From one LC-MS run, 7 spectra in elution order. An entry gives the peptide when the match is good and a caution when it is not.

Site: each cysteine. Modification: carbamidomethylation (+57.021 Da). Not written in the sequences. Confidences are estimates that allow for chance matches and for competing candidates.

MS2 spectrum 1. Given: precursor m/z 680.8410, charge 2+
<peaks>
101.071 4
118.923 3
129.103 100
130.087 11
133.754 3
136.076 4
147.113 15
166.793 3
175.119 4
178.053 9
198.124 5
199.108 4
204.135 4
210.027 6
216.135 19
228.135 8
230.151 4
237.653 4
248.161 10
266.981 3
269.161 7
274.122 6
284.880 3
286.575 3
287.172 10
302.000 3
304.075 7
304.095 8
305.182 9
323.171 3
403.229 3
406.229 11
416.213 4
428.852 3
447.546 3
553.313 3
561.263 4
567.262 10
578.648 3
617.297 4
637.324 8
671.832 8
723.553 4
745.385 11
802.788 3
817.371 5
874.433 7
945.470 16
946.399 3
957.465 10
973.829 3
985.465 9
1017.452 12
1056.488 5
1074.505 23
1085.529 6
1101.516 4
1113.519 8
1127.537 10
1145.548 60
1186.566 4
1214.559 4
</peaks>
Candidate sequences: none found

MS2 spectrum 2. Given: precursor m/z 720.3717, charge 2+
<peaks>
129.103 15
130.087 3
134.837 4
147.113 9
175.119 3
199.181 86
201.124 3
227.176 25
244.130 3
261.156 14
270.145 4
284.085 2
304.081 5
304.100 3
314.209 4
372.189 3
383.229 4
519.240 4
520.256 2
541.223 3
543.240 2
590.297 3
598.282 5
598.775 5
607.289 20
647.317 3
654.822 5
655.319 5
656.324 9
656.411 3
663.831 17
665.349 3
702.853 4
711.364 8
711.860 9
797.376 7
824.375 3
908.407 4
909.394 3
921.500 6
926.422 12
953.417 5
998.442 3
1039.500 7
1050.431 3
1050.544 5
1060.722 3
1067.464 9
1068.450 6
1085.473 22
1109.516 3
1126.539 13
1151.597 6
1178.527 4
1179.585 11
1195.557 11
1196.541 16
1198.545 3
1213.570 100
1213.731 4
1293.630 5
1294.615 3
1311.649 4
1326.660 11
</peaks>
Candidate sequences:
1. IISSIEQKEENK with a sodium ion in place of a proton (+21.982 Da) (unlocalised), probability 0.90
Assignments: 1213.57 (y10) | 199.18 (a2) | 227.18 (b2) | 607.29 (y10(2+)) | 663.83 (y11(2+)) | 1196.54 (y10-17) | 129.10 (y1-18) | 261.16 (y2) | 1126.54 (y9) | 926.42 (y7) | 1195.56 (y10-18) | 1179.59 (b10) | 1326.66 (y11) | 711.86 (parent-17(2+)) | 147.11 (y1) | 711.36 (parent-18(2+)) | 1039.50 (y8) | 1151.60 (a10) | 921.50 (b8) | 655.32 (y11-17(2+)) | 598.28 (y10-18(2+)) | 1050.54 (b9) | 598.78 (y10-17(2+)) | 1293.63 (b11) | 654.82 (y11-18(2+)) | 383.23 (b4-18) | 314.21 (b3) | 908.41 (y7-18) | 519.24 (y4) | 372.19 (y3-18) | 647.32 (b11(2+)) | 130.09 (y1-17) | 909.39 (y7-17) | 1109.52 (y9-17) | 201.12 (int(IS)) | 665.35 (b6) | 590.30 (b10(2+)) | 244.13 (y2-17) | 520.26 (y8(2+))

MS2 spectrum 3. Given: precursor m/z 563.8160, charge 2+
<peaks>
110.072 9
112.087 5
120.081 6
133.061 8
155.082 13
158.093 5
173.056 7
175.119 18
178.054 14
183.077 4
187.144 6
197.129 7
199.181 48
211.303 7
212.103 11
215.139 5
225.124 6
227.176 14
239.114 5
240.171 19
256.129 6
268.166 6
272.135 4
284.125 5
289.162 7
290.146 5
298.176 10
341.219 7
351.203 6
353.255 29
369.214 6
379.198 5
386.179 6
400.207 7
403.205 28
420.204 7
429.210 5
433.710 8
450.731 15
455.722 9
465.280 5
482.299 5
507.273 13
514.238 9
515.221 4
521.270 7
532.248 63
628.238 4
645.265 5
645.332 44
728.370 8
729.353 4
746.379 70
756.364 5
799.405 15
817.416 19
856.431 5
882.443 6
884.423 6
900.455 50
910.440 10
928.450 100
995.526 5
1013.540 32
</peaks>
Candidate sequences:
1. ILT(-18.01)ATIENNR, probability 0.90
Order not fixed by the main ion series: none
Assignments: 746.38 (y6) | 532.25 (y4) | 900.46 (y8) | 199.18 (a2) | 645.33 (y5) | 1013.54 (y9) | 403.21 (y3) | 817.42 (y7) | 175.12 (y1) | 450.73 (y8(2+)) | 799.41 (y7-18) | 227.18 (b2) | 507.27 (y9(2+)) | 155.08 (int(T(-18.01)A)) | 514.24 (y4-18) | 728.37 (y6-18) | 197.13 (int(LT(-18.01))) | 289.16 (y2) | 400.21 (y7-18(2+)) | 187.14 (int(TI-28)) | 386.18 (y3-17) | 369.21 (int(LT(-18.01)AT)) | 882.44 (y8-18) | 256.13 (int(T(-18.01)AT)) | 268.17 (int(LT(-18.01)A)) | 158.09 (y1-17) | 112.09 (R-17 immonium) | 215.14 (int(TI)) | 482.30 (b5) | 995.53 (y9-18) | 515.22 (y4-17) | 729.35 (y6-17) | 272.14 (y2-17)

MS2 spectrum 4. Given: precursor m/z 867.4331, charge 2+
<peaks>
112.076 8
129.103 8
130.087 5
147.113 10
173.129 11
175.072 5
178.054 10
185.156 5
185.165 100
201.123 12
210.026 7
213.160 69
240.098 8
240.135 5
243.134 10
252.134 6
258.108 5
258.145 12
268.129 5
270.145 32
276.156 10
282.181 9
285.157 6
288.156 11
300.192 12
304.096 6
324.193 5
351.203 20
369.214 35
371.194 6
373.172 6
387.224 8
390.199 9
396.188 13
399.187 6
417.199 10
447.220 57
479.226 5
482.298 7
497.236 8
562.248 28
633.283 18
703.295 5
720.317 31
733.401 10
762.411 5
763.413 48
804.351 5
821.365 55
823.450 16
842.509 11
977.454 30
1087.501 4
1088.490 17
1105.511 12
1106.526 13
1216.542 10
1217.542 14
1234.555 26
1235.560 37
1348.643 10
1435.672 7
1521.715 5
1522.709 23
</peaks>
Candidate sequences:
1. VISSIEQK(+27.99)TSADGNEK, probability 0.90
Order not fixed by the main ion series: V1-I2
Assignments: 185.17 (a2) | 213.16 (b2) | 447.22 (y4) | 821.37 (y8) | 1235.56 (y11 iso1) | 369.21 (b4-18) | 270.15 (int(ISS-18)) | 720.32 (y7) | 977.45 (y9) | 562.25 (y5) | 1234.56 (y11) | 633.28 (y6) | 1088.49 (y10-17) | 1217.54 (y11-18 iso1) | 300.19 (b3) | 201.12 (int(IS)) | 1105.51 (y10) | 258.15 (y2-18) | 288.16 (int(ISS)) | 173.13 (int(IS-28)) | 1216.54 (y11-18) | 417.20 (int(SSIE)) | 276.16 (y2) | 147.11 (y1) | 243.13 (int(IE)) | 390.20 (y3) | 282.18 (b3-18) | 129.10 (y1-18) | 240.10 (int(EQ-18)) | 387.22 (b4) | 482.30 (b5-18) | 373.17 (y3-17) | 285.16 (int(QK(+27.99))) | 371.19 (int(IEQ)) | 130.09 (y1-17) | 1521.72 (y14) | 175.07 (int(SS)) | 258.11 (int(EQ)) | 703.30 (y7-17) | 1087.50 (y10-18)

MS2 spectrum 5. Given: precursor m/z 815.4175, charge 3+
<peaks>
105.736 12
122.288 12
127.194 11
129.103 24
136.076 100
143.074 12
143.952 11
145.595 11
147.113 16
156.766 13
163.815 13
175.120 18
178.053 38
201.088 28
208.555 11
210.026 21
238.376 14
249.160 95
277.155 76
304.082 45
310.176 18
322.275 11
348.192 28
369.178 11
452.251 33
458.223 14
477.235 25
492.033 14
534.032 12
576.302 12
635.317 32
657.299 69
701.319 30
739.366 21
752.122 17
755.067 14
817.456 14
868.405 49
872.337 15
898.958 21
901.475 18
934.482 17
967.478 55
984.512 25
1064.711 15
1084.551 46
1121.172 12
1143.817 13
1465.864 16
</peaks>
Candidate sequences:
1. YLAEVASGEKKNSVVEASEAAYK with an M+1 precursor, probability 0.95
Order not fixed by the main ion series: Y1-L2, S7-V14, A17-E19
Assignments: 136.08 (Y immonium) | 249.16 (a2) | 277.16 (b2) | 967.48 (y9) | 868.41 (y8) | 452.25 (y4) | 201.09 (int(AE)) | 348.19 (b3) | 477.24 (b4) | 129.10 (y1-18) | 739.37 (y7) | 898.96 (y17(2+)) | 310.18 (y2) | 934.48 (y18(2+)) | 147.11 (y1) | 576.30 (b5)

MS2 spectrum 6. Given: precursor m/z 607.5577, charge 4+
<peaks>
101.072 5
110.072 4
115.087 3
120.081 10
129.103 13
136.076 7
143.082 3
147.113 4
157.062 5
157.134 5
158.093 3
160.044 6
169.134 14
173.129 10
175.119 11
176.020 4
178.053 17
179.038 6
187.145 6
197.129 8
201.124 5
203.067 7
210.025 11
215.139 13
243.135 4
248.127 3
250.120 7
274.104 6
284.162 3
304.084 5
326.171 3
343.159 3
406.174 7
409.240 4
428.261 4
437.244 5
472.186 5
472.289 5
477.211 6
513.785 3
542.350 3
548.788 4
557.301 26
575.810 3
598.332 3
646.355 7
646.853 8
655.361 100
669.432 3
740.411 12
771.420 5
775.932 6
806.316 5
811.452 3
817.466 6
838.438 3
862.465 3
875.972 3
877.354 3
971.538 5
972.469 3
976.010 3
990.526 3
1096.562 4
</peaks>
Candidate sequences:
1. NYQAS(-18.01)MEAAGIPVSFGGHRPLSR, probability 0.80
2. NYQASME(-18.01)AAGIPVSFGGHRPLSR, probability 0.10
Positional isomers that this scan does not fully resolve.
Assignments, assuming the first: 655.36 (y12(2+)) | 557.30 (y10(2+)) | 169.13 (int(PV-28)) | 740.41 (y14(2+)) | 175.12 (y1) | 120.08 (F immonium) | 173.13 (int(LS-28)) | 646.85 (y12-17(2+)) | 197.13 (int(PV)) | 136.08 (Y immonium) | 406.17 (b3) | 250.12 (a2) | 646.36 (y12-18(2+)) | 775.93 (y15(2+)) | 477.21 (b4) | 472.29 (y4) | 437.24 (y12(3+)) | 806.32 (b7) | 101.07 (Q immonium) | 201.12 (int(LS)) | 1096.56 (y10-17) | 110.07 (H immonium) | 548.79 (y10-17(2+)) | 115.09 (int(AA-28)) | 976.01 (y19(2+)) | 877.35 (b8) | 811.45 (y16(2+)) | 284.16 (int(PVS)) | 513.79 (y9(2+)) | 143.08 (int(AA)) | 158.09 (y1-17) | 862.47 (y8-17) | 875.97 (y17(2+))

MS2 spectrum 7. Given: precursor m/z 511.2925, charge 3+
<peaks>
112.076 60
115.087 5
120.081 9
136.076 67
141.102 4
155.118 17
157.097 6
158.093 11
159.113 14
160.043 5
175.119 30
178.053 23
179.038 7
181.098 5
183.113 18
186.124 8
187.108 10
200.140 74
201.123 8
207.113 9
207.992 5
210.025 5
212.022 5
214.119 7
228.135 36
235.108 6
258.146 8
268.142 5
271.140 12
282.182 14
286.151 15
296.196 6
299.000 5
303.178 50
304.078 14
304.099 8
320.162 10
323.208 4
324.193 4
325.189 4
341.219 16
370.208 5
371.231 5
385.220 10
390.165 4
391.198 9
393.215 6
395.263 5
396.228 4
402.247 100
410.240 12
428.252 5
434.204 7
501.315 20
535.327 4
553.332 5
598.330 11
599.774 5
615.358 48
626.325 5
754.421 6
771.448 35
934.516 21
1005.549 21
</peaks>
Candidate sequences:
1. NLLSVAYK(+27.99)NVVGAR, probability 0.90
Order not fixed by the main ion series: N1-L2, G12-A13
Assignments: 402.25 (y4) | 200.14 (a2) | 136.08 (Y immonium) | 303.18 (y3) | 615.36 (y6) | 228.14 (b2) | 771.45 (y7) | 175.12 (y1) | 1005.55 (y9) | 934.52 (y8) | 501.32 (y5) | 183.11 (int(LS-18)) | 341.22 (b3) | 286.15 (y3-17) | 159.11 (int(SV-28)) | 271.14 (int(K(+27.99)N)) | 410.24 (b4-18) | 158.09 (y1-17) | 598.33 (y6-17) | 385.22 (y4-17) | 320.16 (int(YK(+27.99))) | 187.11 (int(SV)) | 391.20 (int(AYK(+27.99))) | 207.11 (int(AY-28)) | 258.15 (int(SVA)) | 201.12 (int(LS)) | 186.12 (int(NV-28)) | 434.20 (int(YK(+27.99)N)) | 214.12 (int(NV)) | 157.10 (int(VG)) | 754.42 (y7-17) | 235.11 (int(AY)) | 370.21 (int(K(+27.99)NV)) | 371.23 (int(LSVA)) | 428.25 (b4) | 324.19 (b3-17) | 323.21 (b3-18)

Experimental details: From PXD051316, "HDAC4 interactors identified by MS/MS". Organism of origin: Homo sapiens. The study investigates how HDAC4 forms a complex with HDAC1/HDAC2 to deacetylate H2BK120 and support homologous recombination DNA repair, and how HDAC4 degradation contributes to senescence. For interactor discovery, GFP-tagged HDAC4 was pulled down from leiomyosarcoma cell lysates with GFP-Trap beads (V5-Trap beads as control) and the co-purified proteins were identified by LC-MS/MS. Recorded for this sample: strain: SK-LMS-1; material: cell lysate; genotype: HDAC4-GFP expression; treatment: HDAC4-GFP pull-down (GFP-Trap beads); extract: immunoprecipitate, in-gel trypsin digest; method: nano LC-MS/MS, Top20 data-dependent acquisition. The digestion used trypsin. The fragmentation method was HCD.